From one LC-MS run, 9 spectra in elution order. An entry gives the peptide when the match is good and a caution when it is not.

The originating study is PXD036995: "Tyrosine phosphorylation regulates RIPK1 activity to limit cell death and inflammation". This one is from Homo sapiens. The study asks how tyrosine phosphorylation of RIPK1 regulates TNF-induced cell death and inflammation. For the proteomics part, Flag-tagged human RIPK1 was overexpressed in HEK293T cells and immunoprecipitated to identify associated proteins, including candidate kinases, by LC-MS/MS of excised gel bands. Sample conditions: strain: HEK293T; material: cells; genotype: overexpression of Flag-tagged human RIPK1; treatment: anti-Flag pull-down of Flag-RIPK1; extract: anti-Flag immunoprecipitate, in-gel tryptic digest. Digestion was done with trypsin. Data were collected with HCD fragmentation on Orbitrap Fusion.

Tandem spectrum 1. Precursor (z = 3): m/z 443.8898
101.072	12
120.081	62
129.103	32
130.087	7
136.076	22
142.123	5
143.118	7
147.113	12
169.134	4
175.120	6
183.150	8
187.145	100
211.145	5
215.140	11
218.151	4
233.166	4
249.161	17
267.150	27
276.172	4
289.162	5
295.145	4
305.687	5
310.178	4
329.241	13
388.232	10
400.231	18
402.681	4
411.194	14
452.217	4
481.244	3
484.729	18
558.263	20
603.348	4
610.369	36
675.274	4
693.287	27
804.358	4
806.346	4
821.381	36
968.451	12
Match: TIFFKDD[Dehydrated]GNYK (0.45) / TIFFKD[Dehydrated]DGNYK (0.45)
Interpreted peaks for the first candidate:
101.072	12	?
120.081	62	Imm-F
129.103	32	y1-H2O
130.087	7	y1-NH3
136.076	22	Imm-Y
142.123	5	?
143.118	7	?
147.113	12	y1
169.134	4	?
175.120	6	?
183.150	8	?
187.145	100	a2
211.145	5	?
215.140	11	b2
218.151	4	?
233.166	4	?
249.161	17	?
267.150	27	FF-CO internal
276.172	4	FK internal
289.162	5	?
295.145	4	FF internal
305.687	5	?
310.178	4	y2
329.241	13	?
388.232	10	?
400.231	18	?
402.681	4	y7-NH3++
411.194	14	y7++
452.217	4	?
481.244	3	y4
484.729	18	y8++
558.263	20	y9++
603.348	4	?
610.369	36	?
675.274	4	y6-H2O
693.287	27	y6
804.358	4	y7-NH3
806.346	4	?
821.381	36	y7
968.451	12	y8

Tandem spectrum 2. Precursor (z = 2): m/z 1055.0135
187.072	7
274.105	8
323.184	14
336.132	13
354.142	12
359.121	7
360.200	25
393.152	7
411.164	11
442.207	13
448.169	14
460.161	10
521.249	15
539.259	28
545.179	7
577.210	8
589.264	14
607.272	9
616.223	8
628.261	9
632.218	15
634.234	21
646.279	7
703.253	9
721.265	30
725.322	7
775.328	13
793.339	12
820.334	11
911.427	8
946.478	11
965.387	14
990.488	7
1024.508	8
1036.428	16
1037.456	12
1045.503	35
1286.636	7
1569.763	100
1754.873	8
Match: ESHGKPGEYVLSVYSDGQR via the M+1 peak (0.99)
Interpreted peaks:
187.072	7	GE internal
274.105	8	?
323.184	14	HGK internal
336.132	13	b3-H2O
354.142	12	b3
359.121	7	?
360.200	25	y3
393.152	7	b4-H2O
411.164	11	b4
442.207	13	?
448.169	14	?
460.161	10	?
521.249	15	b5-H2O
539.259	28	b5
545.179	7	?
577.210	8	?
589.264	14	?
607.272	9	?
616.223	8	?
628.261	9	?
632.218	15	?
634.234	21	?
646.279	7	?
703.253	9	?
721.265	30	?
725.322	7	y6
775.328	13	?
793.339	12	?
820.334	11	?
911.427	8	y8
946.478	11	y17++
965.387	14	?
990.488	7	?
1024.508	8	y9
1036.428	16	?
1037.456	12	?
1045.503	35	p-H2O++
1286.636	7	y11
1569.763	100	y14
1754.873	8	y16

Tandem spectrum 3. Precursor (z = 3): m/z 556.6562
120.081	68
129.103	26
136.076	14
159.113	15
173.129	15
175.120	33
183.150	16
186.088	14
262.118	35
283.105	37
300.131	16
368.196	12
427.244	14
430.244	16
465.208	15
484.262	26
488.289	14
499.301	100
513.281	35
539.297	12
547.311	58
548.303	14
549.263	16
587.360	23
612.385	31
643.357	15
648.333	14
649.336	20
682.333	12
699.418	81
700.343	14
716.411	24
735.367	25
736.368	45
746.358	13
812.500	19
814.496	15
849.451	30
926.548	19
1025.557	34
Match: RAFLVEHNLVLAER via the M+1 peak (0.70)
Interpreted peaks:
120.081	68	Imm-F
129.103	26	?
136.076	14	?
159.113	15	?
173.129	15	?
175.120	33	y1
183.150	16	?
186.088	14	?
262.118	35	?
283.105	37	?
300.131	16	?
368.196	12	?
427.244	14	b7++
430.244	16	?
465.208	15	?
484.262	26	b8++
488.289	14	b4
499.301	100	?
513.281	35	?
539.297	12	?
547.311	58	?
548.303	14	?
549.263	16	?
587.360	23	b5
612.385	31	?
643.357	15	?
648.333	14	?
649.336	20	?
682.333	12	?
699.418	81	?
700.343	14	?
716.411	24	b6
735.367	25	?
736.368	45	?
746.358	13	?
812.500	19	?
814.496	15	?
849.451	30	?
926.548	19	?
1025.557	34	?

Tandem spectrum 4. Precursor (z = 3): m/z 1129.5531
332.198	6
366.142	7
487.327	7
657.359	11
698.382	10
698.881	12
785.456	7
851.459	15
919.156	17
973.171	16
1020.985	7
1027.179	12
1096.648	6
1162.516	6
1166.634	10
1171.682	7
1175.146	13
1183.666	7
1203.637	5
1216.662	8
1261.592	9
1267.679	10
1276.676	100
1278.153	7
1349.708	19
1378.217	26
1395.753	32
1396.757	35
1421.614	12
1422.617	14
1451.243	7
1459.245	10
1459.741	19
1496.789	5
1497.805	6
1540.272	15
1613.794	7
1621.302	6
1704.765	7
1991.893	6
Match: AFQYVETHGEVC[Carbamidomethyl]PANWTPDSPTIKPSPAASK via the M+1 peak (0.80) / AFQYVETHGEVC[Carbamidomethyl]PAN[Deamidated]WTPDSPTIKPSPAASK (0.10)
Interpreted peaks for the first candidate:
332.198	6	?
366.142	7	?
487.327	7	?
657.359	11	y7
698.382	10	y14++
698.881	12	y14++ 13C
785.456	7	y8
851.459	15	?
919.156	17	?
973.171	16	?
1020.985	7	?
1027.179	12	?
1096.648	6	y11
1162.516	6	b10
1166.634	10	y12-NH3
1171.682	7	?
1175.146	13	?
1183.666	7	y12
1203.637	5	?
1216.662	8	?
1261.592	9	b11
1267.679	10	?
1276.676	100	?
1278.153	7	?
1349.708	19	?
1378.217	26	?
1395.753	32	y14
1396.757	35	y14 13C
1421.614	12	b12
1422.617	14	b12 13C
1451.243	7	?
1459.245	10	?
1459.741	19	?
1496.789	5	y15
1497.805	6	y15 13C
1540.272	15	?
1613.794	7	?
1621.302	6	?
1704.765	7	?
1991.893	6	?

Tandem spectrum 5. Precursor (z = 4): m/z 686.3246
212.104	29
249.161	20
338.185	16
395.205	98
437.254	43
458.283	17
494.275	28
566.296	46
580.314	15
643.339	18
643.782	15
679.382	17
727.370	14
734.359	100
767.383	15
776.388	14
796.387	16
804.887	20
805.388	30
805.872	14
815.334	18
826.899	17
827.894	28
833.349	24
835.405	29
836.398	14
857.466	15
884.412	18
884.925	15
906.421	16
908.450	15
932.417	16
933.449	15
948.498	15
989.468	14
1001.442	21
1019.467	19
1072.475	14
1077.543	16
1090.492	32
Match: YPSPPM[Oxidation]GSVSAPNLPTAEDNLEYVR + a sodium ion in place of a proton (+21.982 Da) (site open) (0.35)
Interpreted peaks:
212.104	29	?
249.161	20	?
338.185	16	?
395.205	98	?
437.254	43	y3
458.283	17	?
494.275	28	?
566.296	46	y4
580.314	15	?
643.339	18	?
643.782	15	?
679.382	17	y5
727.370	14	?
734.359	100	?
767.383	15	?
776.388	14	y6-NH3
796.387	16	?
804.887	20	?
805.388	30	?
805.872	14	?
815.334	18	b8-H2O
826.899	17	y14++
827.894	28	?
833.349	24	b8
835.405	29	?
836.398	14	?
857.466	15	?
884.412	18	?
884.925	15	?
906.421	16	?
908.450	15	y7
932.417	16	b9
933.449	15	?
948.498	15	?
989.468	14	?
1001.442	21	b10-H2O
1019.467	19	b10
1072.475	14	b11-H2O
1077.543	16	?
1090.492	32	b11

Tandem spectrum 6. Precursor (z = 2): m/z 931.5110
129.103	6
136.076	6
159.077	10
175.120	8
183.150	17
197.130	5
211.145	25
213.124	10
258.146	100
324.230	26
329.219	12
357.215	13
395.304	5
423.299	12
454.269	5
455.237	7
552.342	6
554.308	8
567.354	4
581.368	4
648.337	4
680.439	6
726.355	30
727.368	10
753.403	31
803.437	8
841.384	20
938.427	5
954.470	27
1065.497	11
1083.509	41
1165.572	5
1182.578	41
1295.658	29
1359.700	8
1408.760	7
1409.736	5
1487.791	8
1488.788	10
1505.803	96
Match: TGVVPILVELDGDVNGHK (0.99)
Mass error: +6.9 ppm
Interpreted peaks:
129.103	6	y1-H2O
136.076	6	?
159.077	10	b2
175.120	8	?
183.150	17	PI-CO internal
197.130	5	VP internal
211.145	25	PI internal
213.124	10	?
258.146	100	b3
324.230	26	PIL internal
329.219	12	a4
357.215	13	b4
395.304	5	?
423.299	12	VPIL internal
454.269	5	b5
455.237	7	y4
552.342	6	PILVE internal
554.308	8	y5
567.354	4	b6
581.368	4	?
648.337	4	y12++
680.439	6	b7
726.355	30	y7
727.368	10	?
753.403	31	y14++
803.437	8	?
841.384	20	y8
938.427	5	?
954.470	27	y9
1065.497	11	y10-H2O
1083.509	41	y10
1165.572	5	?
1182.578	41	y11
1295.658	29	y12
1359.700	8	?
1408.760	7	y13
1409.736	5	?
1487.791	8	y14-H2O
1488.788	10	y14-NH3
1505.803	96	y14

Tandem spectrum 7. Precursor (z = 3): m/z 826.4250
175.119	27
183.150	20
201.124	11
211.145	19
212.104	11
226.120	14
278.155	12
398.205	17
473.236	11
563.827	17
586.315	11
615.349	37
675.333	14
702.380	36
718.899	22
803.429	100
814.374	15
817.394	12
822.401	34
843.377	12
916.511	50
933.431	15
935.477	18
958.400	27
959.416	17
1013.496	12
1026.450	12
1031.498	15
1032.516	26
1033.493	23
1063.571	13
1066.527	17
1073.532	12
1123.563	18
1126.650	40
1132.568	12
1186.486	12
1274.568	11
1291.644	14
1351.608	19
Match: VSLANSN[Deamidated]GTVEYDPLLTSPETLR (0.65) / VSLAN[Deamidated]SNGTVEYDPLLTSPETLR (0.10)
Interpreted peaks for the first candidate:
175.119	27	y1
183.150	20	PL-CO internal
201.124	11	SL internal
211.145	19	PL internal
212.104	11	?
226.120	14	?
278.155	12	?
398.205	17	?
473.236	11	?
563.827	17	y10++
586.315	11	?
615.349	37	y5
675.333	14	?
702.380	36	y6
718.899	22	?
803.429	100	y7
814.374	15	?
817.394	12	?
822.401	34	?
843.377	12	?
916.511	50	y8
933.431	15	?
935.477	18	?
958.400	27	?
959.416	17	?
1013.496	12	?
1026.450	12	?
1031.498	15	?
1032.516	26	?
1033.493	23	?
1063.571	13	?
1066.527	17	?
1073.532	12	?
1123.563	18	?
1126.650	40	y10
1132.568	12	?
1186.486	12	?
1274.568	11	?
1291.644	14	?
1351.608	19	b13

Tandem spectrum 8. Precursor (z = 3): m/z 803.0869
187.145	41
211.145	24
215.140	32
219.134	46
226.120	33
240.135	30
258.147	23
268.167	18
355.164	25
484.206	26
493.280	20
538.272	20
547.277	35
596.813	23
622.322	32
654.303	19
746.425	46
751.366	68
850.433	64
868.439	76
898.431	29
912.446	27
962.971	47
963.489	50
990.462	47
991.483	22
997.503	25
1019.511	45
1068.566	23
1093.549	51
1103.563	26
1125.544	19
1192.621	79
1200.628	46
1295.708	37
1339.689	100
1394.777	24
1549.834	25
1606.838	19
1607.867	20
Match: TLTLC[Propionamide]HQPGAVFPLGPQEEVLS (0.35)
Interpreted peaks:
187.145	41	a2
211.145	24	PL internal
215.140	32	b2
219.134	46	y2
226.120	33	QP internal
240.135	30	?
258.147	23	?
268.167	18	PLG internal
355.164	25	PQE internal
484.206	26	PQEE internal
493.280	20	PLGPQ internal
538.272	20	b10-H2O++
547.277	35	b10++
596.813	23	b11++
622.322	32	PLGPQE internal
654.303	19	?
746.425	46	?
751.366	68	?
850.433	64	b7-H2O
868.439	76	b7
898.431	29	?
912.446	27	?
962.971	47	?
963.489	50	?
990.462	47	?
991.483	22	?
997.503	25	?
1019.511	45	?
1068.566	23	y10
1093.549	51	b10
1103.563	26	?
1125.544	19	?
1192.621	79	b11
1200.628	46	?
1295.708	37	?
1339.689	100	b12
1394.777	24	?
1549.834	25	b14
1606.838	19	b15
1607.867	20	?

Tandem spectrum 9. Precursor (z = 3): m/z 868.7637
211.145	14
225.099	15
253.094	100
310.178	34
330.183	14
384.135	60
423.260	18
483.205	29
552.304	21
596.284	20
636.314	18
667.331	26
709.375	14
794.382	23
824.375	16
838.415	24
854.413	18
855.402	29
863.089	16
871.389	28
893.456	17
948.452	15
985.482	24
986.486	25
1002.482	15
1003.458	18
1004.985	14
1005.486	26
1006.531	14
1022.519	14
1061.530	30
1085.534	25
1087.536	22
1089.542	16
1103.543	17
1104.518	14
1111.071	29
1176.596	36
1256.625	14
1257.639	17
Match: no reliable match